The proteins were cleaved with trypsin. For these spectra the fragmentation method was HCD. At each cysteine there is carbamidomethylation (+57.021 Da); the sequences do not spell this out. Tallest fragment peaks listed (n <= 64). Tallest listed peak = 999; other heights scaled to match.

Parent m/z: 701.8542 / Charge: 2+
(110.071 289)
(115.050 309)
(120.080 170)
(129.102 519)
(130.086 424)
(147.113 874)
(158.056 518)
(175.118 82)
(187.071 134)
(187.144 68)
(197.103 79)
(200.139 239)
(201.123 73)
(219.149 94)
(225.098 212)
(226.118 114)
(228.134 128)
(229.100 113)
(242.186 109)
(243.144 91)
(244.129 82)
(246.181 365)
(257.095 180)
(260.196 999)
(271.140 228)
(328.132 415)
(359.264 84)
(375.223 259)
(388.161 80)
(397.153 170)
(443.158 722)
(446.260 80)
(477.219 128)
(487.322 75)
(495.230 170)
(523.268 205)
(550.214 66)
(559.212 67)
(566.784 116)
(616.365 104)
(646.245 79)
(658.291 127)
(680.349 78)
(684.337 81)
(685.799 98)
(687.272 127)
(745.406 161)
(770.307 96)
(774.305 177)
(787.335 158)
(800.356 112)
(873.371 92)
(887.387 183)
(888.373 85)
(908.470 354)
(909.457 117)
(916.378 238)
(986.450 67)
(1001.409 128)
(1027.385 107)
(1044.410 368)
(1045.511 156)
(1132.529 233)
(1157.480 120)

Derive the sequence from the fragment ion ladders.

Converting the precursor at m/z 701.8542 (2+) to neutral mass gives 1401.694 Da.

Starting from water plus a proton (19.018), the y series reads from the C-terminus:
y1 147.113: +128.095 = K
y2 246.181: +99.068 = V
y3 359.264: +113.083 = L/I
y4 487.322: +128.058 = Q
y5 616.365: +129.043 = E
y6 745.406: +129.041 = E
y7 908.470: +163.064 = Y
From the last y ion up to MH+: 494.23 = a gap (residues unknown)

Series: b; read from: N-terminus; start: a proton (1.007):
b1 158.056: +157.049 = N with the terminal +43.01
b2 271.140: +113.084 = L/I
b4 495.230: +224.090 = a gap that may be H + S (this step gives no order)
b5 658.291: +163.061 = Y
b6 787.335: +129.044 = E
b7 916.378: +129.043 = E

Sequence with mass gaps: [+43.0058]-NL<gap 224.090>YEEQLVK. Mass does not tell L from I, so L stands for either.

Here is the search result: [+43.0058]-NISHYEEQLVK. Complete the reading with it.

224.090: SH, 224.091 by calculation
Whole peptide: calculated 1401.689 Da, measured 1401.694.

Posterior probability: 99%
Annotated peaks:
ion	m/z
y1	147.113
y2	246.181
y3	359.264
y4	487.322
y5	616.365
y6	745.406
y7	908.470
y8^2	523.268
y9^2	566.784
b1	158.056
b2	271.140
b4	495.230
b5	658.291
b6	787.335
b7	916.378
y1-18	129.102
y1-17	130.086
b4-18	477.219
b6-17	770.307
a2	243.144
int. SHY	388.161
int. YEEQ	550.214
int. HYEE	559.212
immonium H	110.071